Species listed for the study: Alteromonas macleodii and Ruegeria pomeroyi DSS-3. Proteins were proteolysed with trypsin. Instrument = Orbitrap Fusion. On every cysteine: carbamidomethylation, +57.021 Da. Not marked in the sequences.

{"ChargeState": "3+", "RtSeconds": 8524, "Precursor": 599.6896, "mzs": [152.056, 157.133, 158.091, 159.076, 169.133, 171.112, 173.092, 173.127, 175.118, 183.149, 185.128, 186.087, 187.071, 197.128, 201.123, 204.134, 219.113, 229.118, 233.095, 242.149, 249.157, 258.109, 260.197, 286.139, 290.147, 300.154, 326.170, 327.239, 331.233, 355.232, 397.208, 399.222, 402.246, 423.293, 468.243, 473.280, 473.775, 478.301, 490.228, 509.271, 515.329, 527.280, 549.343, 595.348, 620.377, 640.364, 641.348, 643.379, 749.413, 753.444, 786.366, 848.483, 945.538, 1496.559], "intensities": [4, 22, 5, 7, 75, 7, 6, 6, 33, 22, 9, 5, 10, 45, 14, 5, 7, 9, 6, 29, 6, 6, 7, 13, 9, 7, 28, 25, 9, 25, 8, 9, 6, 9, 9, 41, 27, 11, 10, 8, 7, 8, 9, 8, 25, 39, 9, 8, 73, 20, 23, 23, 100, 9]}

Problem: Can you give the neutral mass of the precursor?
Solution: The expression (m/z − 1.00728) × 3 evaluates to 1796.047 Da.

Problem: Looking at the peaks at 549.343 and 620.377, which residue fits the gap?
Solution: The gap is 71.034, which matches alanine (A), residue mass 71.037.

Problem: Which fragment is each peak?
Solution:
260.197  y2 +LK
331.233  y3 +A
478.301  y4 +F
549.343  y5 +A
620.377  y6 +A
749.413  y7 +E
848.483  y8 +V
945.538  y9 +P
473.280  y9++
185.128  b2 +LA
242.149  b3 +G
355.232  b4 +L
640.364  b7 +IGD
753.444  b8 +L
157.133  a2
327.239  a4
169.133  VP-CO internal
171.112  GL internal
197.128  VP internal
201.123  DL-CO internal
219.113  AF internal
229.118  DL internal
286.139  IGD internal
290.147  AAF internal
300.154  VEA internal
326.170  PVE internal
397.208  PVEA internal
399.222  LIGD internal
468.243  PVEAA internal

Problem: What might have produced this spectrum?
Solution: {"LAGLIGDLVPVEAAFALK": "99%"}

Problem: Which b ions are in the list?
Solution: b2, b3, b4, b7 and b8.

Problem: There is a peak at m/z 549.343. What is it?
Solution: That peak, m/z 549.343, is y5: the last 5 residues (AFALK), charge 1+.